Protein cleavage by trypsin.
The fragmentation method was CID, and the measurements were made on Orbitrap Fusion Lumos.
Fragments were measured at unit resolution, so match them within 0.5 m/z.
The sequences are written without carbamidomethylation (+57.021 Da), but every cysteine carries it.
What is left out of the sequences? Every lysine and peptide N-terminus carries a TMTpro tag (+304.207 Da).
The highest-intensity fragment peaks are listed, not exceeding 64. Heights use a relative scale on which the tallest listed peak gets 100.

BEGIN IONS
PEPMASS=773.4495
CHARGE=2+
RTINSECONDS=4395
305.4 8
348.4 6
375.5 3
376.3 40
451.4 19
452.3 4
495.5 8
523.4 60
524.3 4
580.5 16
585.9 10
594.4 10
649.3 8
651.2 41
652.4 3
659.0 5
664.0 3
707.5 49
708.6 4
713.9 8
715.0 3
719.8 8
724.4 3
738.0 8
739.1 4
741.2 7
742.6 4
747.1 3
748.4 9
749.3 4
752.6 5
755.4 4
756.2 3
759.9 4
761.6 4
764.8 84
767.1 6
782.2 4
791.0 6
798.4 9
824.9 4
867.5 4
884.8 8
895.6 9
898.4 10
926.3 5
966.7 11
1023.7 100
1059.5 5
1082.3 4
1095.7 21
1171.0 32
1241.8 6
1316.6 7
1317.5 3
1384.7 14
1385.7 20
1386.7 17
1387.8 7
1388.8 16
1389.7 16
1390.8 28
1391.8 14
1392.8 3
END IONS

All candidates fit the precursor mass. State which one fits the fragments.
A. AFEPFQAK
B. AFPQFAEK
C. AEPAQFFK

Option B, AFPQFAEK. A count of matched b and y ions gives 9 for A, 14 for B and 5 for C.

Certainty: 99%
Matched peaks:
451.4 y1
580.5 y2
651.2 y3
798.4 y4
1023.7 y6
1171.0 y7
585.9 y7^2+
376.3 b1
523.4 b2
748.4 b4
895.6 b5
966.7 b6
1095.7 b7
348.4 a1
495.5 a2
764.8 precursor-H2O^2+
452.3 y1 isotope
524.3 b2 isotope
749.3 b4 isotope